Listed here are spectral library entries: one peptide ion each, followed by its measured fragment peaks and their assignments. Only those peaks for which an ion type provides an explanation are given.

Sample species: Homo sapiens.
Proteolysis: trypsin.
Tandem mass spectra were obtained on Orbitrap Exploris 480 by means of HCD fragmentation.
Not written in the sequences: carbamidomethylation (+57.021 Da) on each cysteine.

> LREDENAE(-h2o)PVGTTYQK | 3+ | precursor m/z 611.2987
258.146 [2894][y2-NH3] 313.151 [2664][b5-H2O 2+] 414.699 [2964][b7 2+] 438.236 [5505][y3] 447.242 [2393][y8 2+]
470.217 [2500][b8 2+] 514.261 [2922][b4] 643.310 [4204][b5] 651.303 [6791][y12-NH3 2+] 679.347 [3972][y6-H2O]
680.337 [2391][y6-NH3] 697.355 [10000][y6] 757.348 [8732][b6] 779.362 [6964][b14 2+] 796.417 [3559][y7]
800.389 [2419][a7] 811.365 [2972][b7-NH3] 828.386 [5984][b7] 875.465 [8136][y8-H2O] 893.474 [4355][y8]
1004.505 [5542][y9] 1019.451 [2388][b9-NH3] 1036.464 [9256][b9]
Certainty: strong, 90%